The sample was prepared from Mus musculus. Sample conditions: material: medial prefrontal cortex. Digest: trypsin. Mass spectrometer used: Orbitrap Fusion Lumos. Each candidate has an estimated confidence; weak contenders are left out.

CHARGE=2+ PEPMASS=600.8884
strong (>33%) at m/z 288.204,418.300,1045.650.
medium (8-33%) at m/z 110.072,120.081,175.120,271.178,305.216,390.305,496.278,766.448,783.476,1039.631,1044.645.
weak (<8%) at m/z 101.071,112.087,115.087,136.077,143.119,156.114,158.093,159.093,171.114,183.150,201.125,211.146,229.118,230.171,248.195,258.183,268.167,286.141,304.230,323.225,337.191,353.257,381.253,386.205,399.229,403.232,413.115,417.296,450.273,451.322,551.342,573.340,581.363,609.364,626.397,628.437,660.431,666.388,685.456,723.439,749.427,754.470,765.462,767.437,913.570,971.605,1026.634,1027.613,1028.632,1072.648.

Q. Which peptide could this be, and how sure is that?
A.
1) (+304.21)-IPLGLDLR (0.99)

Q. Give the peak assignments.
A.
* 112.09 = imm. R-17
* 143.12 = internal LG-28
* 158.09 = y1-17
* 171.11 = internal LG
* 175.12 = y1
* 183.15 = internal PL-28
* 201.13 = internal LD-28
* 211.15 = internal PL
* 229.12 = internal LD
* 268.17 = internal PLG
* 271.18 = y2-17
* 286.14 = internal GLD
* 288.20 = y2
* 305.22 = cleaved tag
* 381.25 = internal PLGL
* 386.21 = y3-17
* 390.31 = a1
* 403.23 = y3
* 418.30 = b1
* 496.28 = internal PLGLD
* 573.34 = y5
* 609.36 = internal PLGLDL
* 628.44 = b3
* 685.46 = b4
* 765.46 = y7-18
* 766.45 = y7-17
* 783.48 = y7
* 913.57 = b6